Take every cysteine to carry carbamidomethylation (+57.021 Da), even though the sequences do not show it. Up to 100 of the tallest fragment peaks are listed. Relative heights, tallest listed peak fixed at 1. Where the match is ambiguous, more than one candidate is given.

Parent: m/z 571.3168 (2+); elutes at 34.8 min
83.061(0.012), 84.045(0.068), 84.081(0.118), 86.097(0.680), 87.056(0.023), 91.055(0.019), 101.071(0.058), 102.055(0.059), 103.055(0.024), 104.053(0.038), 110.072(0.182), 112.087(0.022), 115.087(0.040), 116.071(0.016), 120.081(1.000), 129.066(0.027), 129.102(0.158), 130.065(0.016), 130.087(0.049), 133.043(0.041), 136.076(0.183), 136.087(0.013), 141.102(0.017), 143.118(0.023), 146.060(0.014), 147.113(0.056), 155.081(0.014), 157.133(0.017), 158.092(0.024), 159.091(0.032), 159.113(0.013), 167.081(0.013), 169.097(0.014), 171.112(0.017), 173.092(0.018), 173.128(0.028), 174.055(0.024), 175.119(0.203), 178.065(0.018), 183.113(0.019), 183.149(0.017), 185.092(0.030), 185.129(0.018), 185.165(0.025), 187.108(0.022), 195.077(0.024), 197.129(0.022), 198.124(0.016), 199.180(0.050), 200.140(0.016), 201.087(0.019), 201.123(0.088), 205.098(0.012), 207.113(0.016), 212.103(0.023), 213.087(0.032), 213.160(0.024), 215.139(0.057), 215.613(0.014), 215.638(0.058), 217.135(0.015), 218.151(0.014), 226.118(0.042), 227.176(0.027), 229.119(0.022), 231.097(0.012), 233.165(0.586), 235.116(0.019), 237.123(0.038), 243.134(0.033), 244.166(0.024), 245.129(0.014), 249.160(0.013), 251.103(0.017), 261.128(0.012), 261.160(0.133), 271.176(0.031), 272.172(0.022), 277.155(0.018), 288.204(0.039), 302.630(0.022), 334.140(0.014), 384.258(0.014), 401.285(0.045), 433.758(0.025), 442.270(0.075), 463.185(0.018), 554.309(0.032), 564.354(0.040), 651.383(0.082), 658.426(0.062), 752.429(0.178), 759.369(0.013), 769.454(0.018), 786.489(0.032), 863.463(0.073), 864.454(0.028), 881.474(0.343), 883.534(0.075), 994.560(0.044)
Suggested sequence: FLETSYLLR
How sure: 0.99
Mods: none
Mass error: +1.0 ppm
Backbone bonds with an ion: 8 of 8
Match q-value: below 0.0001
Protein: Protein FAM73B (EmuJ_000840000, A0A068YEM4)
Protein positions: 152-160
Observed mass: 1140.619 Da
Peak assignments:
84.045	imm E-H2O
86.097	imm L/I
102.055	imm E
112.087	imm R-NH3
120.081	imm F
136.076	imm Y
158.092	y1-NH3
175.119	y1
199.180	int LL-CO
213.087	int ET-H2O
215.139	int LE-CO
227.176	int LL
231.097	int ET
233.165	a2
243.134	int LE
249.160	int YL-CO
251.103	int SY
261.160	b2
271.176	y2-NH3
277.155	int YL
288.204	y2
384.258	y3-NH3
401.285	y3
564.354	y4
651.383	y5
752.429	y6
863.463	y7-H2O
864.454	y7-NH3
881.474	y7
994.560	y8

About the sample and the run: Derived from Echinococcus multilocularis. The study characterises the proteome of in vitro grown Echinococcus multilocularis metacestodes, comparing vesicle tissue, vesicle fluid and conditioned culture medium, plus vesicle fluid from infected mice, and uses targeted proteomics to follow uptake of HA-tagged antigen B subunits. The sample: material: metacestode vesicle tissue; method: nanoLC C18, Q Exactive, data-dependent label-free. Protease: trypsin. Fragmentation mode: HCD.